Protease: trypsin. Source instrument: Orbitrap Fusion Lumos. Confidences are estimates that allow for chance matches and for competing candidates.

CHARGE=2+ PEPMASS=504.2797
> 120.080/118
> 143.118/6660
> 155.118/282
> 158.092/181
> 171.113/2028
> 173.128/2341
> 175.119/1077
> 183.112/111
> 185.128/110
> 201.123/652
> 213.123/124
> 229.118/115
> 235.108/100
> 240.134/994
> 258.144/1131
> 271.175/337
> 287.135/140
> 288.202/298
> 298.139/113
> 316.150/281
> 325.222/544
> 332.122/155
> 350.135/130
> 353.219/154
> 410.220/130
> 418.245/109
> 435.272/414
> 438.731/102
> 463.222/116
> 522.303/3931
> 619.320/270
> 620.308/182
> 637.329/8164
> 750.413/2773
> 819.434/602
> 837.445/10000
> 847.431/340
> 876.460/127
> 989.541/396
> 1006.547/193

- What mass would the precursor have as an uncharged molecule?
  Computed: 1006.545 Da. Method: (m/z − 1.00728) × 2.

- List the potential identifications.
  GLSLDSFLR 0.99

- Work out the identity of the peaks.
  F immonium: 120.080
a2: 143.118
y1-NH3: 158.092
b2: 171.113
LS-CO internal: 173.128
y1: 175.119
LS-H2O internal: 183.112
LS internal: 201.123
LD internal: 229.118
SF internal: 235.108
b3-H2O: 240.134
b3: 258.144
y2-NH3: 271.175
y2: 288.202
SLD-H2O internal: 298.139
SLD internal: 316.150
DSF-H2O internal: 332.122
DSF internal: 350.135
b4-H2O: 353.219
y7-H2O^2+: 410.220
y3-NH3: 418.245
y3: 435.272
y4: 522.303
y5-H2O: 619.320
y5-NH3: 620.308
y5: 637.329
y6: 750.413
y7-H2O: 819.434
y7: 837.445

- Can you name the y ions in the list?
  y1, y2, y3, y4, y5, y6 and y7.

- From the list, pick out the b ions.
  b2 and b3.

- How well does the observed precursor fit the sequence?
  Using the theoretical m/z of 504.2796, one obtains an error of +0.1 ppm.